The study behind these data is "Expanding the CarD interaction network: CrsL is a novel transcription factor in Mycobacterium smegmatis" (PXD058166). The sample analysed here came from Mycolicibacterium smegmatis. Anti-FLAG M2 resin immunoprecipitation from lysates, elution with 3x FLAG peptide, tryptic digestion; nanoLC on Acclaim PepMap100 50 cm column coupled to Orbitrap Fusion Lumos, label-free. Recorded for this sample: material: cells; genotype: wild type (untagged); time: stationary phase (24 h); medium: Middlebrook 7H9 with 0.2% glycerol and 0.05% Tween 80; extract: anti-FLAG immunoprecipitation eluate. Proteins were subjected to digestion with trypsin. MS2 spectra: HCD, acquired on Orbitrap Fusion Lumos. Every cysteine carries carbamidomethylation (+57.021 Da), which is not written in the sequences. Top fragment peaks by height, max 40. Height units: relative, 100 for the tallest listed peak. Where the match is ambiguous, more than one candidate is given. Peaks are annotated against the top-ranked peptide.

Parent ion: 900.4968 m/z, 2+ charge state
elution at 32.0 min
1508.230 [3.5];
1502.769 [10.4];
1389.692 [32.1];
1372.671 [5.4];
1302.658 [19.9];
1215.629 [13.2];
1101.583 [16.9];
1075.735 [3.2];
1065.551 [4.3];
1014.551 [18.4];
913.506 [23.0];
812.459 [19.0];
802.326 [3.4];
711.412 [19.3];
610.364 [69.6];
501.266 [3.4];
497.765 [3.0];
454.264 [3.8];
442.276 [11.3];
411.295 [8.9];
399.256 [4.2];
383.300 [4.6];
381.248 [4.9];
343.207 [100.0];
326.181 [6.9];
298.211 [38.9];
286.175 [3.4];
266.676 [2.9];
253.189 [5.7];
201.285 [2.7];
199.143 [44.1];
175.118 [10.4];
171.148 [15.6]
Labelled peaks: 343.207 [y(3)] | 610.364 [y(6)] | 199.143 [b(2)] | 298.211 [b(3)] | 1389.692 [y(14)] | 913.506 [y(9)] | 1302.658 [y(13)] | 711.412 [y(7)] | 812.459 [y(8)] | 1014.551 [y(10)] | 1101.583 [y(11)] | 171.148 [a(2)] | 1215.629 [y(12)] | 442.276 [y(4)] | 175.118 [y(1)] | 1502.769 [y(15)] | 411.295 [b(4)] | 326.181 [y(3)-NH3] | 1372.671 [y(14)-NH3] | 383.300 [a(4)] | 399.256 [int. VVLS]
Possible peptides:
  VVVLSSNSTTTTPAVPAR (prob. 0.99)
PTMs: none; Mass error: +0.1 ppm; Precursor neutral mass: 1798.979 Da